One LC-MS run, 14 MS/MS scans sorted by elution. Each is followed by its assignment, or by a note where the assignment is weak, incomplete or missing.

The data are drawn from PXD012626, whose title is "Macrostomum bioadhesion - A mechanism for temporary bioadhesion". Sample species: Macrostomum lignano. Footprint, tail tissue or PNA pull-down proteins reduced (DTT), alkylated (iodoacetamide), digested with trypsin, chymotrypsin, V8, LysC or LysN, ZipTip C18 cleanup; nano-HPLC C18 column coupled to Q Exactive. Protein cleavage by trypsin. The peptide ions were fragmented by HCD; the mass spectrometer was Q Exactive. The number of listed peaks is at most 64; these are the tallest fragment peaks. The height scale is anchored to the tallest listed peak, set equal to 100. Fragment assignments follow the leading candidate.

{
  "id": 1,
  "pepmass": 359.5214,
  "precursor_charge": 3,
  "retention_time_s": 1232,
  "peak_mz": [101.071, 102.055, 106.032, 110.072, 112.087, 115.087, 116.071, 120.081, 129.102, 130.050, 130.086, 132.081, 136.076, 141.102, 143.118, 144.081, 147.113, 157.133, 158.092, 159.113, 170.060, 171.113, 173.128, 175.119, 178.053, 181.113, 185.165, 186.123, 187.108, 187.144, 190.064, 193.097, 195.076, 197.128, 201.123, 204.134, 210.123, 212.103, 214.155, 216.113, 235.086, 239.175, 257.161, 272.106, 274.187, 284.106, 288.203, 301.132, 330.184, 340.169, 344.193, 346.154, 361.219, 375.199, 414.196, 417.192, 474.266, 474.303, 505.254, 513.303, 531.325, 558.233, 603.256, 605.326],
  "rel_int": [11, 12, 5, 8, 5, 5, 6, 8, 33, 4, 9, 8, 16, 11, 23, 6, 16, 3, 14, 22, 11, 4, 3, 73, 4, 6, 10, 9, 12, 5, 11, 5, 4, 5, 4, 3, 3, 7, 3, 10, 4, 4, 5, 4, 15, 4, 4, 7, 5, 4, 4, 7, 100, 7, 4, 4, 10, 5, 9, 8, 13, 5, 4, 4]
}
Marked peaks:
y1: 175.119
y2: 274.187
y3: 361.219
y3++: 181.113
y4: 474.303
y5: 531.325
b2: 346.154
b3: 417.192
b5: 603.256
y1-NH3: 158.092
y2-NH3: 257.161
y3-NH3: 344.193
a1: 190.064
E immonium: 102.055
R-NH3 immonium: 112.087
Top candidate: [+57.0215]-C[+57.0215]KAEGISVR
Confidence: 0.65
Competing matches: C[+57.0215]K[+57.0215]AEGISVR [0.10]; other [0.25]

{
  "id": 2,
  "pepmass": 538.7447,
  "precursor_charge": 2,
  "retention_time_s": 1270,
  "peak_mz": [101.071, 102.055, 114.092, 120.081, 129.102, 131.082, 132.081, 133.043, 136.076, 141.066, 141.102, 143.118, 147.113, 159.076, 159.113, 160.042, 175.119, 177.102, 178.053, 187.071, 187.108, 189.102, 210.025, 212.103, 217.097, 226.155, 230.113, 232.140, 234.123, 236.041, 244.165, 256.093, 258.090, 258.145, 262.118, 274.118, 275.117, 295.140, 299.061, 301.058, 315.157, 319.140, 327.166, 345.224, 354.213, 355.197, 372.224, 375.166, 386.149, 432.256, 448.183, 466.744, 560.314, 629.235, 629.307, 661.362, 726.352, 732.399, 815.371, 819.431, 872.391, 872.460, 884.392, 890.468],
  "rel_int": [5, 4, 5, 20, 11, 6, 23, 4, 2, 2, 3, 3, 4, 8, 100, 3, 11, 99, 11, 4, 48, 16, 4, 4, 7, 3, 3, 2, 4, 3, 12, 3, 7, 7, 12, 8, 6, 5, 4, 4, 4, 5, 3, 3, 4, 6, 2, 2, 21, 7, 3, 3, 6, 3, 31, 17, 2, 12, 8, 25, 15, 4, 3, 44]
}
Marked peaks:
y1: 147.113
y2: 244.165
y3: 372.224
y5: 629.307
y5++: 315.157
y7: 815.371
y8: 872.391
b2: 262.118
b3: 319.140
b4: 448.183
y1-H2O: 129.102
y2-H2O: 226.155
y3-H2O: 354.213
y3-NH3: 355.197
a1: 177.102
a2: 234.123
internal-PC[+57.0215]Q: 386.149
Q immonium: 101.071
E immonium: 102.055
F immonium: 120.081
C(cam) immonium: 133.043
Top candidate: [+57.0215]-FGGEPC[+57.0215]QPK
Confidence: 0.85
Competing matches: other [0.15]
Elemental formula: C46H69N13O15S | Precursor mass error: -0.8 ppm | Backbone bonds with an ion: 7 of 8 | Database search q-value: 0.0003

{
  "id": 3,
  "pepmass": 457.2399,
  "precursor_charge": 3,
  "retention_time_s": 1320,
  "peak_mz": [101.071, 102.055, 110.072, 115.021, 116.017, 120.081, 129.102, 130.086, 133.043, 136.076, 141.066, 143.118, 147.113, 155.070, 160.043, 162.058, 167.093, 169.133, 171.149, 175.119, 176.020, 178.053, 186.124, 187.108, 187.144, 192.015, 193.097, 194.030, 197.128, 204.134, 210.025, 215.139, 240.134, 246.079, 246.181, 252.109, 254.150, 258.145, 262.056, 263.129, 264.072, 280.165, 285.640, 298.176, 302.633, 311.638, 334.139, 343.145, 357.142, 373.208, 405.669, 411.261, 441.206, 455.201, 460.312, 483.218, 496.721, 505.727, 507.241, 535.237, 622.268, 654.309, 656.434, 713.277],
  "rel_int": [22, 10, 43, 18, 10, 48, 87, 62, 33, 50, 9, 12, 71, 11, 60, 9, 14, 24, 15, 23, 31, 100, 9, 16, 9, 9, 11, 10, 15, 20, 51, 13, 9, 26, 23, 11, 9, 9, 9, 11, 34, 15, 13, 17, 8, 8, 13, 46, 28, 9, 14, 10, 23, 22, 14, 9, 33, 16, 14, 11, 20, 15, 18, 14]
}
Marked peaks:
y1: 147.113
y2: 246.181
y4: 460.312
y6: 656.434
b6: 713.277
b6++: 357.142
b7++: 405.669
b8++: 455.201
b9++: 505.727
y1-H2O: 129.102
y1-NH3: 130.086
b5-H2O: 535.237
b9-H2O++: 496.721
internal-PVT-H2O: 280.165
internal-PVT: 298.176
internal-PVTL: 411.261
H immonium: 110.072
C(cam) immonium: 133.043
Top candidate: HRDGSC[+57.0215]PVTLVK via the M+1 peak
Confidence: 0.99
Elemental formula: C57H97N19O18S | Backbone bonds with an ion: 6 of 11 | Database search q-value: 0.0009

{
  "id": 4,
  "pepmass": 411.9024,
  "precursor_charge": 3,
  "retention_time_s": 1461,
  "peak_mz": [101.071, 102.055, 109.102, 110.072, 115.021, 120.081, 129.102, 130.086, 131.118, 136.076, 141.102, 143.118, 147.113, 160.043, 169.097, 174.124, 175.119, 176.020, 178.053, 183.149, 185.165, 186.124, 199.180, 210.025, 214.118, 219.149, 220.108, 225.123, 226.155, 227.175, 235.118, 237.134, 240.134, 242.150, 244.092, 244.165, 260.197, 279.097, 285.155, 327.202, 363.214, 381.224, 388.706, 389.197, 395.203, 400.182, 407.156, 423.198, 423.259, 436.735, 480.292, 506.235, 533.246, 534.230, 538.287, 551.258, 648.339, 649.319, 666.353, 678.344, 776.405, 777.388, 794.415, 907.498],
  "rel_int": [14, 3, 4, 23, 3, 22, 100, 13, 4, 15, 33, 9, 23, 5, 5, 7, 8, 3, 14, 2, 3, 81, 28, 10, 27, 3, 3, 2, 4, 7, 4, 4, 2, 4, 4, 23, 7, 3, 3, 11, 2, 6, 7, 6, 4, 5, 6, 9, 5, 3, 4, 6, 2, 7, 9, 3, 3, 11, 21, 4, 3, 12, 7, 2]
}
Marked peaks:
y1: 147.113
y2: 244.165
y3: 381.224
y4: 480.292
y6: 666.353
y7: 794.415
y8: 907.498
b2: 214.118
b3: 327.202
y1-H2O: 129.102
y1-NH3: 130.086
y2-H2O: 226.155
y3-H2O: 363.214
y7-H2O: 776.405
y7-NH3: 777.388
y7-H2O++: 388.706
y7-NH3++: 389.197
a2: 186.124
internal-II-CO: 199.180
internal-II: 227.175
internal-HP: 235.118
internal-VH: 237.134
internal-IQ: 242.150
internal-GEVH: 423.198
Q immonium: 101.071
E immonium: 102.055
H immonium: 110.072
Top candidate: [+57.0215]-GVIIQGEVHPK
Confidence: 0.70
Competing matches: other [0.30]

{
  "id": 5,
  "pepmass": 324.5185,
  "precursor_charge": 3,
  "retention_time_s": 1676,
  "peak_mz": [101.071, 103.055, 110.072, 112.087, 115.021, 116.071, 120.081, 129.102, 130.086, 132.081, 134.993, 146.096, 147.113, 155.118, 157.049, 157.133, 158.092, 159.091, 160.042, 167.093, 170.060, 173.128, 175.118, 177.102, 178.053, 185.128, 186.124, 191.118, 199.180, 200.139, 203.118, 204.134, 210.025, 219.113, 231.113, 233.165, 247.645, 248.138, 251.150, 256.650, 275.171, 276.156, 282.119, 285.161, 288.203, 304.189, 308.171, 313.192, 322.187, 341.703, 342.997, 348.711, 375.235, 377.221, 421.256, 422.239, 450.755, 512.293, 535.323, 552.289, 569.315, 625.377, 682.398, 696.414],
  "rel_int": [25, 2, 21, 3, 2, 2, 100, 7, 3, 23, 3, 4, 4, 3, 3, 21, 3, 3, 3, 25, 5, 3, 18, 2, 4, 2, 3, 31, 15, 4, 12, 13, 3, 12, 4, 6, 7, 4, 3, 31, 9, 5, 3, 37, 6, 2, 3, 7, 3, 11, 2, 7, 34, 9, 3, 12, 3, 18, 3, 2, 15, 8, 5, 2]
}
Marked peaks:
y1: 175.118
y2: 288.203
y3: 375.235
y4: 569.315
y4++: 285.161
y5: 682.398
y5++: 341.703
y6++: 377.221
y7++: 450.755
b2: 219.113
y1-NH3: 158.092
y4-NH3: 552.289
y4-H2O++: 276.156
a2: 191.118
internal-AL-CO: 157.133
internal-AL: 185.128
internal-H[+57.0215]S: 282.119
internal-LH[+57.0215]: 308.171
H immonium: 110.072
R-NH3 immonium: 112.087
F immonium: 120.081
Top candidate: AFALH[+57.0215]SLR
Confidence: 0.75
Competing matches: other [0.25]

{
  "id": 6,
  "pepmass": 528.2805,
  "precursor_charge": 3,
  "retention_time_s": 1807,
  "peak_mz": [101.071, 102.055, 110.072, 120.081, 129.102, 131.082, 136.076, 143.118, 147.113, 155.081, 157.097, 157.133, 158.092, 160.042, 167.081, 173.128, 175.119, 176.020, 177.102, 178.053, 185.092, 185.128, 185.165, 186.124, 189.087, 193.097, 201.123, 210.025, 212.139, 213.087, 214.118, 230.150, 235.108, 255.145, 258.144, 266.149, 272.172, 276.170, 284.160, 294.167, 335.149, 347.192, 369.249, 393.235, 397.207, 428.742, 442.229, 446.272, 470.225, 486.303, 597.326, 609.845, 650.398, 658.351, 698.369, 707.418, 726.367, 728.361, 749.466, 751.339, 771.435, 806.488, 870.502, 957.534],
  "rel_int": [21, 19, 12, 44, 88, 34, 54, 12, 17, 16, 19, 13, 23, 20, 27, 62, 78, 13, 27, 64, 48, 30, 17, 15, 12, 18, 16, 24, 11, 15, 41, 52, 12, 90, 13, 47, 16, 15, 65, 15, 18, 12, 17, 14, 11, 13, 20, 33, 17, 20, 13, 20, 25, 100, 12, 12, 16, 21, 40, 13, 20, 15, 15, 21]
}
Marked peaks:
y1: 147.113
y3: 347.192
y8++: 428.742
y11+++: 397.207
b2: 294.167
b3: 393.235
b5: 597.326
b6: 726.367
y1-H2O: 129.102
y2-H2O: 258.144
a6: 698.369
E immonium: 102.055
H immonium: 110.072
F immonium: 120.081
Top candidate: RHVFGEPDALIAEK via the M+1 peak
Confidence: 0.55
Competing matches: other [0.45]

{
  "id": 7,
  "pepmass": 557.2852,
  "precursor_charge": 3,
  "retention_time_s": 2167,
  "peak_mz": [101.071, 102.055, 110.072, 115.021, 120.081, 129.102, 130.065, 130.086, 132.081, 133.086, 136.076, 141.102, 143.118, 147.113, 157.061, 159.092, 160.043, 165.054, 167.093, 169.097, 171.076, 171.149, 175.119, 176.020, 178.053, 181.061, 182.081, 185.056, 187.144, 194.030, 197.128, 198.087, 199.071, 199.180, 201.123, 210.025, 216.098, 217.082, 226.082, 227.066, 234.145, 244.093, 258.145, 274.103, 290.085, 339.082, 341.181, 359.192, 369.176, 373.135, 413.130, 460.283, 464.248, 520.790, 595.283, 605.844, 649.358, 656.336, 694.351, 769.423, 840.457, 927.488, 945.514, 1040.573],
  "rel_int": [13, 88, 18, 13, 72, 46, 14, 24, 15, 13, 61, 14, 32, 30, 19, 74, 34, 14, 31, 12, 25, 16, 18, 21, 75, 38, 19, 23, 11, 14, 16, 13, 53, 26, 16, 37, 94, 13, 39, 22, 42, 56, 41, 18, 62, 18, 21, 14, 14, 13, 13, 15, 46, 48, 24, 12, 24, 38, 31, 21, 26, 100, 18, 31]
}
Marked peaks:
y1: 147.113
y2: 234.145
y5: 656.336
y6: 769.423
y7: 840.457
y8: 927.488
y8++: 464.248
y9: 1040.573
y9++: 520.790
y11++: 605.844
y12++: 649.358
b2: 244.093
b3: 373.135
y1-H2O: 129.102
y1-NH3: 130.086
b2-H2O: 226.082
b2-NH3: 227.066
a2: 216.098
internal-SGL: 258.145
internal-ESG: 274.103
E immonium: 102.055
H immonium: 110.072
Top candidate: NEESGLISALH[+57.0215]EVSK
Confidence: 0.65
Competing matches: NEESGLISALHE[+57.0215]VSK [0.05]; other [0.30]

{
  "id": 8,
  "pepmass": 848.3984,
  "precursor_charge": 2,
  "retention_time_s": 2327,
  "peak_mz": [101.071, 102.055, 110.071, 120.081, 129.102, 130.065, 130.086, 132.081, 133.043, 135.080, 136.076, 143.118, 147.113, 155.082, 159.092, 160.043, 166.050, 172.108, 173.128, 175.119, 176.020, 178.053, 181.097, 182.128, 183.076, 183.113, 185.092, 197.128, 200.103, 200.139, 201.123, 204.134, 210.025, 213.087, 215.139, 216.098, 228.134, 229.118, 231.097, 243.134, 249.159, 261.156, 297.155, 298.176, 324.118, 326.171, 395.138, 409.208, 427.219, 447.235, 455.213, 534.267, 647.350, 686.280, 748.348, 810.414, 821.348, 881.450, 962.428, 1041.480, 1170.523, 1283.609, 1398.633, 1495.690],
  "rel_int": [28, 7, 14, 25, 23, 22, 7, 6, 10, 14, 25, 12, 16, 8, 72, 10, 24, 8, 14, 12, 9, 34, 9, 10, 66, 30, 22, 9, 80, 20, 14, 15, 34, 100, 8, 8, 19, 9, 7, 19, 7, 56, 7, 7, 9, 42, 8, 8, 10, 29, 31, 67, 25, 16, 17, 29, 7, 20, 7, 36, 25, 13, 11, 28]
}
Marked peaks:
y1: 147.113
y2: 204.134
y3: 261.156
y4: 447.235
y5: 534.267
y6: 647.350
y7: 810.414
y8: 881.450
y9: 1041.480
y10: 1170.523
y11: 1283.609
y12: 1398.633
y13: 1495.690
y13++: 748.348
b2: 200.103
b3: 297.155
y1-H2O: 129.102
y1-NH3: 130.086
b2-NH3: 183.076
a2: 172.108
internal-IS-CO: 173.128
internal-IS-H2O: 183.113
internal-PD-CO: 185.092
internal-IS: 201.123
internal-PD: 213.087
internal-LE-CO: 215.139
internal-DL: 229.118
internal-LE: 243.134
internal-PDL: 326.171
internal-C[+57.0215]AY: 395.138
internal-PDLE: 455.213
internal-PDLEC[+57.0215]A: 686.280
Q immonium: 101.071
E immonium: 102.055
C(cam) immonium: 133.043
Y immonium: 136.076
W immonium: 159.092
Top candidate: AQPDLEC[+57.0215]AYISWGGK via the M+1 peak
Confidence: 0.99
Elemental formula: C75H111N19O24S | Backbone bonds with an ion: 13 of 14 | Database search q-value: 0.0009 | From protein: Uncharacterized protein (BOX15_Mlig012514g1, A0A267FQT9) | Protein's organism: Macrostomum lignano

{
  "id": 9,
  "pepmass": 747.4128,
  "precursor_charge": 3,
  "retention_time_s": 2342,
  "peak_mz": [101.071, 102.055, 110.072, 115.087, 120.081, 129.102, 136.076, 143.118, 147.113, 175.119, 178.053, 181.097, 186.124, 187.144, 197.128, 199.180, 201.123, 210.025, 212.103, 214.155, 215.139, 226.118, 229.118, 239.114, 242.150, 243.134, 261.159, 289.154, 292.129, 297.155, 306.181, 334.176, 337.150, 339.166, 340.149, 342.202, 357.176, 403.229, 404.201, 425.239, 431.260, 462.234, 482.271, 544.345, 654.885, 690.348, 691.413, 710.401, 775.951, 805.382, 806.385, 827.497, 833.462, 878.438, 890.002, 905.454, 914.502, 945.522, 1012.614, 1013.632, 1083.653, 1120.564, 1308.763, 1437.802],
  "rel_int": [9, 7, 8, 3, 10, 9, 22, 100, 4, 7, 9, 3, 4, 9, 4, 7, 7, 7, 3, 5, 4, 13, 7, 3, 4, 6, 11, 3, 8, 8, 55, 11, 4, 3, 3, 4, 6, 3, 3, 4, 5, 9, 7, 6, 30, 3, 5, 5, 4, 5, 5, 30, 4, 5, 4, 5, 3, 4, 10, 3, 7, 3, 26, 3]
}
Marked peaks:
y1: 175.119
y7: 827.497
y9: 1012.614
y10: 1083.653
y12: 1308.763
y12++: 654.885
y13: 1437.802
y14++: 775.951
y15++: 833.462
y16++: 890.002
b2: 334.176
b3: 462.234
b5: 690.348
y13-H2O++: 710.401
y17-NH3++: 945.522
a1: 143.118
a2: 306.181
internal-GK: 186.124
internal-IT-CO: 187.144
internal-IT-H2O: 197.128
internal-LD-CO: 201.123
internal-QL-CO: 214.155
internal-IT: 215.139
internal-PQ: 226.118
internal-LD: 229.118
internal-QL: 242.150
internal-IE: 243.134
internal-YQ: 292.129
internal-PQA: 297.155
internal-LDI: 342.202
internal-QLD: 357.176
internal-PQAGK: 482.271
Q immonium: 101.071
E immonium: 102.055
Y immonium: 136.076
Top candidate: [+57.0215]-LYQLDIEPQAGKPEITIVR
Confidence: 0.70
Competing matches: other [0.30]

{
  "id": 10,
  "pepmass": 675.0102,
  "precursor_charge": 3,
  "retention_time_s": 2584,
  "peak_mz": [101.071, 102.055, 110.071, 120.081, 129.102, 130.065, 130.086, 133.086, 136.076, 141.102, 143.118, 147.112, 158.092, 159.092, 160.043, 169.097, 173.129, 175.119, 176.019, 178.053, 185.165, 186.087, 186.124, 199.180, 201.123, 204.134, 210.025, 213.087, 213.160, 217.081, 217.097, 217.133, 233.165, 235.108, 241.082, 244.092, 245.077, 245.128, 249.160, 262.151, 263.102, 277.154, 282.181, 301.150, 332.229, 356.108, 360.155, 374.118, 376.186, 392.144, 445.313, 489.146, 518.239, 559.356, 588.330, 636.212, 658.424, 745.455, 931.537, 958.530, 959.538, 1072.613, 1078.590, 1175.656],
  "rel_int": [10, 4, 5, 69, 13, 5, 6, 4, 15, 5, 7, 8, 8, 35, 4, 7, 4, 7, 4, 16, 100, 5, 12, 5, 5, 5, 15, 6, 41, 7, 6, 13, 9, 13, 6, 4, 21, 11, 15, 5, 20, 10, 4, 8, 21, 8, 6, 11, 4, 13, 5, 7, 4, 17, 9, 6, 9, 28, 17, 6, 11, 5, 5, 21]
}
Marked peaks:
y1: 147.112
y2: 332.229
y3: 445.313
y4: 559.356
y5: 658.424
y6: 745.455
y7: 931.537
y9: 1175.656
y9++: 588.330
b2: 213.160
y1-H2O: 129.102
y1-NH3: 130.086
a2: 185.165
internal-DP: 213.087
internal-DE-CO: 217.081
internal-PF-CO: 217.133
internal-FD-CO: 235.108
internal-DE: 245.077
internal-PF: 245.128
internal-FD: 263.102
internal-SVN: 301.150
internal-DEE-H2O: 356.108
internal-DPF: 360.155
internal-DEE: 374.118
internal-LFD: 376.186
internal-FDE: 392.144
internal-DEED: 489.146
internal-PFWS: 518.239
E immonium: 102.055
F immonium: 120.081
W immonium: 159.092
Top candidate: VLFDEEDPFWSVNIK[+57.0215]K
Confidence: 0.75
Competing matches: other [0.25]

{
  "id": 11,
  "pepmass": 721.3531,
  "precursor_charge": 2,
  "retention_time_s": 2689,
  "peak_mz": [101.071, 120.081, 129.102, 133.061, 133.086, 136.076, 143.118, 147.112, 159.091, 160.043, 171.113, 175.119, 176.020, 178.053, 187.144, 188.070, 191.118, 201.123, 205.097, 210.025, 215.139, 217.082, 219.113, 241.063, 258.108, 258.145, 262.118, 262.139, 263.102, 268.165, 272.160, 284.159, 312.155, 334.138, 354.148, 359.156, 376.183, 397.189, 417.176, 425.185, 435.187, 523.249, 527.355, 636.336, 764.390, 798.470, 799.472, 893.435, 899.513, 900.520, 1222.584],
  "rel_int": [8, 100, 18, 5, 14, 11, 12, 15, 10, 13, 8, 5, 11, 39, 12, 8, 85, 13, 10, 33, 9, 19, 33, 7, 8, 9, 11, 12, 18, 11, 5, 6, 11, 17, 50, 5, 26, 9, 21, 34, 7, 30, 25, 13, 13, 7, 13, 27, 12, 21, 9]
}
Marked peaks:
y1: 147.112
y2: 262.139
y3: 376.183
y4: 523.249
y5: 636.336
y6: 764.390
y7: 893.435
y10: 1222.584
b2: 219.113
b3: 334.138
b4: 435.187
y1-H2O: 129.102
y3-NH3: 359.156
b4-H2O: 417.176
a2: 191.118
internal-TI-CO: 187.144
internal-TI: 215.139
internal-DT: 217.082
internal-EQ: 258.108
internal-FN: 262.118
internal-FD: 263.102
Q immonium: 101.071
F immonium: 120.081
Top candidate: AFDTIEQLFNDK via the M+1 peak
Confidence: 0.99
Elemental formula: C65H97N15O22 | Backbone bonds with an ion: 10 of 11 | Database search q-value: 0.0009

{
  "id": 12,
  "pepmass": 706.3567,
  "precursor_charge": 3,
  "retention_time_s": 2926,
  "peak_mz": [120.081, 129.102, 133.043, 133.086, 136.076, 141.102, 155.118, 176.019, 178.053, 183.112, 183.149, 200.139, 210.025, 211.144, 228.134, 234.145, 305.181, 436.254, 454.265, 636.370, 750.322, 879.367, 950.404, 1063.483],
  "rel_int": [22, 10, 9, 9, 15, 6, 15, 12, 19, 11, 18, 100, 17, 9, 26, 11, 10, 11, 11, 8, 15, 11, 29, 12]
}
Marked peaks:
y2: 234.145
y3: 305.181
y7: 750.322
y8: 879.367
y9: 950.404
y10: 1063.483
b2: 228.134
y1-H2O: 129.102
a2: 200.139
internal-IP-CO: 183.149
internal-IP: 211.144
internal-PLGSV: 454.265
C(cam) immonium: 133.043
Top candidate: NIPLGSVLC[+57.0215]VLAENESDASK via the M+1 peak
Confidence: 0.90
Elemental formula: C89H150N24O33S | Backbone bonds with an ion: 7 of 19 | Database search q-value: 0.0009

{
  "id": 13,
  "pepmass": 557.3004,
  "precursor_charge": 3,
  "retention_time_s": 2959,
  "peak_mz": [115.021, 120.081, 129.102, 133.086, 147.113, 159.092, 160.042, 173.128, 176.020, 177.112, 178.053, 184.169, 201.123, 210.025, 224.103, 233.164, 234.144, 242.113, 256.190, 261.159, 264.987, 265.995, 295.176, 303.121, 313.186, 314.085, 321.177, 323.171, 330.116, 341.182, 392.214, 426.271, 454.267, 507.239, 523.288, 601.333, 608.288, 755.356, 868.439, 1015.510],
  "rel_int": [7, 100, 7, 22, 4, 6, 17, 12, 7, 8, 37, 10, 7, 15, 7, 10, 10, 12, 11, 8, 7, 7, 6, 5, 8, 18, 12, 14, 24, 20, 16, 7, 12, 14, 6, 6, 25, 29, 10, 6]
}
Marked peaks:
y1: 147.113
y2: 234.144
y3: 321.177
y4: 392.214
y5: 507.239
y6: 608.288
y7: 755.356
y8: 868.439
y9: 1015.510
b2: 201.123
y1-H2O: 129.102
b6-H2O: 523.288
a2: 173.128
internal-SPG-H2O: 224.103
internal-IF-CO: 233.164
internal-SPG: 242.113
internal-IF: 261.159
internal-PGSV: 341.182
internal-PGSVI: 454.267
internal-PGSVIF: 601.333
F immonium: 120.081
Top candidate: LSPGSVIFLFTDASSK via the M+1 peak
Confidence: 0.99
Elemental formula: C77H121N17O24 | Backbone bonds with an ion: 10 of 15 | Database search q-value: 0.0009

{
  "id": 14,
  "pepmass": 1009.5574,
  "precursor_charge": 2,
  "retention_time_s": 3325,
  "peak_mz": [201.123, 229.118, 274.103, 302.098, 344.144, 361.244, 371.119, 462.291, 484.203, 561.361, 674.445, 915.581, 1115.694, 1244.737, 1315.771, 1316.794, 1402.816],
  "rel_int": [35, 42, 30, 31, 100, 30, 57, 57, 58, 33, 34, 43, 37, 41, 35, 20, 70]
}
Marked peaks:
y3: 361.244
y4: 462.291
y5: 561.361
y6: 674.445
y8: 915.581
y10: 1115.694
y11: 1244.737
y12: 1315.771
y13: 1402.816
b2: 229.118
b3: 344.144
b5-H2O: 484.203
a2: 201.123
internal-DAS: 274.103
internal-DDA: 302.098
Top candidate: LDDASLSAESLLQLVTTLK via the M+1 peak
Confidence: 0.99
Elemental formula: C88H153N21O32 | Backbone bonds with an ion: 11 of 18 | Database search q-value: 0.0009